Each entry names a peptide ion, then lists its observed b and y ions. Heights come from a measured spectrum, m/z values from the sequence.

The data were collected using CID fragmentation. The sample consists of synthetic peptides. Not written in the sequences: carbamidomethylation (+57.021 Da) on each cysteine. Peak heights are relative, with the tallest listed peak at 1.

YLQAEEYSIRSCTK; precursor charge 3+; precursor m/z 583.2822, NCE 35
204.599/0.005 "y3++"
248.115/0.002 "y4++"
248.160/0.002 "y2"
277.155/0.105 "b2"
326.166/0.002 "y5++"
382.708/0.005 "y6++"
405.213/0.051 "b3"
408.191/0.001 "y3"
426.224/0.020 "y7++"
476.250/0.017 "b4"
495.223/0.006 "y4"
507.755/0.051 "y8++"
572.277/0.063 "y9++"
605.293/0.007 "b5"
636.798/0.114 "y10++"
651.324/0.005 "y5"
672.317/0.457 "y11++"
734.336/0.007 "b6"
736.346/1.000 "y12++"
750.843/0.003 "b12++"
764.408/0.003 "y6"
792.888/0.073 "y13++"
851.440/0.001 "y7"
897.399/0.003 "b7"
984.431/0.001 "b8"
1014.504/0.002 "y8"
1143.546/0.001 "y9"
1343.626/0.001 "y11"

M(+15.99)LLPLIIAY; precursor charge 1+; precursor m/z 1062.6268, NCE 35
366.202/0.006 "y3"
374.211/0.077 "b3"
471.264/0.057 "b4"
479.286/0.008 "y4"
584.348/0.149 "b5"
592.370/0.011 "y5"
689.423/0.359 "y6"
697.432/0.565 "b6"
802.507/0.158 "y7"
810.516/0.747 "b7"
881.553/1.000 "b8"
915.591/0.012 "y8"

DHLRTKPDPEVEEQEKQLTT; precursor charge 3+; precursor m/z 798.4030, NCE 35
253.093/0.084 "b2"
295.679/0.018 "y5++"
312.167/0.004 "b5++"
334.197/0.025 "y3"
360.200/0.019 "y6++"
366.177/0.045 "b3"
376.214/0.052 "b6++"
424.741/0.132 "b7++"
462.256/0.030 "y4"
482.254/0.885 "b8++"
488.751/0.005 "y8++"
522.278/0.038 "b4"
553.272/0.013 "y9++"
590.351/0.121 "y5"
595.302/0.195 "b10++"
623.326/0.082 "b5"
644.836/0.385 "b11++"
667.328/0.064 "y11++"
709.357/0.417 "b12++"
715.854/1.000 "y12++"
719.393/0.508 "y6"
751.421/0.154 "b6"
773.878/0.158 "b13++"
821.894/0.037 "y14++"
837.908/0.252 "b14++"
847.452/0.072 "y7"
848.474/0.145 "b7"
885.941/0.045 "y15++"
902.429/0.407 "b15++"
936.465/0.033 "y16++"
963.501/0.924 "b8"
966.477/0.476 "b16++"
976.495/0.112 "y8"
1014.516/0.014 "y17++"
1030.506/0.198 "b17++"
1060.553/0.007 "b9"
1087.048/0.838 "b18++"
1105.537/0.094 "y9"
1137.572/0.112 "b19++"
1139.587/0.007 "y19++"
1189.596/0.025 "b10"
1204.606/0.079 "y10"
1288.664/0.004 "b11"
1333.648/0.015 "y11"
1417.707/0.004 "b12"
1430.701/0.315 "y12"
1546.750/0.006 "b13"
1674.808/0.004 "b14"

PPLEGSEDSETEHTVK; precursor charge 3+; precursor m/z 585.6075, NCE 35
174.118/0.001 "y3++"
195.113/0.017 "b2"
242.648/0.045 "y4++"
246.181/0.054 "y2"
307.169/0.011 "y5++"
308.197/0.049 "b3"
347.229/0.166 "y3"
357.693/0.206 "y6++"
422.214/0.049 "y7++"
437.239/0.123 "b4"
465.730/0.934 "y8++"
484.288/0.239 "y4"
494.261/0.047 "b5"
523.243/0.131 "y9++"
581.293/0.005 "b6"
613.330/0.272 "y5"
631.281/0.020 "y11++"
659.792/0.157 "y12++"
704.797/0.235 "b13++"
710.336/0.246 "b7"
714.378/0.762 "y6"
724.313/0.202 "y13++"
755.321/0.339 "b14++"
780.855/0.231 "y14++"
804.855/0.242 "b15++"
825.362/1.000 "b8"
829.381/0.813 "y15++"
843.421/0.192 "y7"
912.395/0.176 "b9"
930.453/0.111 "y8"
1041.437/0.158 "b10"
1045.480/0.043 "y9"
1142.485/0.015 "b11"
1174.522/0.011 "y10"
1261.554/0.003 "y11"
1271.527/0.062 "b12"
1318.576/0.015 "y12"
1447.618/0.006 "y13"

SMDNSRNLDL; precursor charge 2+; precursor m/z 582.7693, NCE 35
219.080/0.052 "b2"
247.129/0.132 "y2"
334.107/0.030 "b3"
346.145/0.001 "b6++"
359.198/0.002 "y6++"
360.213/0.009 "y3"
403.167/0.016 "b7++"
416.220/0.003 "y7++"
448.150/0.020 "b4"
459.709/0.063 "b8++"
473.733/0.062 "y8++"
474.256/0.062 "y4"
517.222/1.000 "b9++"
535.182/0.016 "b5"
539.253/0.021 "y9++"
630.357/0.028 "y5"
691.283/0.053 "b6"
717.389/0.038 "y6"
805.326/0.035 "b7"
831.432/0.048 "y7"
918.410/0.256 "b8"
946.459/0.169 "y8"
1033.437/0.050 "b9"
1077.499/0.001 "y9"

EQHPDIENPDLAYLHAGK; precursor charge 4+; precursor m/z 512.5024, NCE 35
147.113/0.001 "y1"
175.776/0.001 "y5+++"
198.087/0.001 "b3++"
204.134/0.004 "y2"
206.619/0.004 "y4++"
230.131/0.001 "y6+++"
246.614/0.001 "b4++"
258.108/0.003 "b2"
263.161/0.004 "y5++"
275.171/0.014 "y3"
291.504/0.003 "y8+++"
304.127/0.001 "b5++"
344.692/0.020 "y6++"
360.669/0.012 "b6++"
362.198/0.788 "y10+++"
380.211/0.061 "y7++"
395.167/0.057 "b3"
400.212/0.230 "y11+++"
412.230/0.023 "y4"
425.190/0.017 "b7++"
436.753/0.209 "y8++"
443.226/0.037 "y12+++"
480.921/0.017 "y13+++"
482.212/0.036 "b8++"
492.220/0.014 "b4"
494.267/0.120 "y9++"
519.263/0.001 "y14+++"
525.314/0.027 "y5"
530.738/0.002 "b9++"
542.793/1.000 "y10++"
551.614/0.062 "y15+++"
588.252/0.041 "b10++"
591.613/0.071 "b15+++"
599.814/0.378 "y11++"
607.247/0.011 "b5"
634.299/0.009 "b17+++"
639.987/0.008 "y17+++"
644.794/0.025 "b11++"
664.336/0.138 "y12++"
680.312/0.006 "b12++"
688.378/0.034 "y6"
720.331/0.017 "b6"
759.415/0.024 "y7"
761.844/0.008 "b13++"
818.386/0.001 "b14++"
849.374/0.012 "b7"
872.499/0.012 "y8"
895.447/0.001 "y16++"
922.434/0.001 "b16++"
950.945/0.001 "b17++"
963.417/0.011 "b8"
987.526/0.003 "y9"
1084.579/0.002 "y10"